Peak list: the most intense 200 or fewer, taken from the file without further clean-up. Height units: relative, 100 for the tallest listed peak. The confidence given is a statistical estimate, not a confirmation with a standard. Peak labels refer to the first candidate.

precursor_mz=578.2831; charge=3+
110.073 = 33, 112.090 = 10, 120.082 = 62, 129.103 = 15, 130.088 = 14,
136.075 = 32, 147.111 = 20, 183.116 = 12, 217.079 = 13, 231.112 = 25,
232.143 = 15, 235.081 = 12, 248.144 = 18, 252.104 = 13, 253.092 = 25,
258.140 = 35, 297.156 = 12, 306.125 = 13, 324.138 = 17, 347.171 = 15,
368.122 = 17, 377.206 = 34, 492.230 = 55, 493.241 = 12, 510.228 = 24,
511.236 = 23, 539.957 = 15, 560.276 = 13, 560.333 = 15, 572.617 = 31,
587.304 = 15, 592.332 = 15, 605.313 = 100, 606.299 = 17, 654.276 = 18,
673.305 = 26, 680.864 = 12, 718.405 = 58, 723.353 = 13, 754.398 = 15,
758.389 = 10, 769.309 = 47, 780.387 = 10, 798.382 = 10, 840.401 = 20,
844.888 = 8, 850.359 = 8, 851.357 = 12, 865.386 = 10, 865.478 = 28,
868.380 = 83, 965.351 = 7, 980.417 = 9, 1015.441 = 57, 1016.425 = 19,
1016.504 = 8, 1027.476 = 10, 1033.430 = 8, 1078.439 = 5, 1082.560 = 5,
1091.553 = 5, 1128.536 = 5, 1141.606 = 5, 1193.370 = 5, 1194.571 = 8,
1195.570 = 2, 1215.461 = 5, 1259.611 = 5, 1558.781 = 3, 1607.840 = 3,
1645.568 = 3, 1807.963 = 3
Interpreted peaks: 605.313 y5, 868.380 b8, 120.082 imm. F, 718.405 y6, 1015.441 b9, 492.230 y4, 769.309 b7, 258.140 y2-H2O, 377.206 y3, 110.073 imm. H, 572.617 precursor-NH3+++, 865.478 y7, 253.092 int(HD), 147.111 y1, 654.276 b6, 368.122 int(HDD), 129.103 y1-H2O, 587.304 y5-H2O, 130.088 y1-NH3, 723.353 y12++, 851.357 b8-NH3, 1194.571 y10, 850.359 b8-H2O, 1128.536 b10, 1558.781 y13, 1195.570 y10 13C
Match: SSLNHDDVFILDTEK [0.99]
Mods: none
Chemical formula: C75H117N19O28
Calculated mass: 1731.8315 Da
Explained intensity: 58%
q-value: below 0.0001

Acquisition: Conditions of this sample: organism: Hordeum vulgare; strain: Golden Promise; material: embryo; extract: phosphopeptide enrichment (HAMMOC, titania). Digestion was done with trypsin. MS/MS acquired on TripleTOF 5600.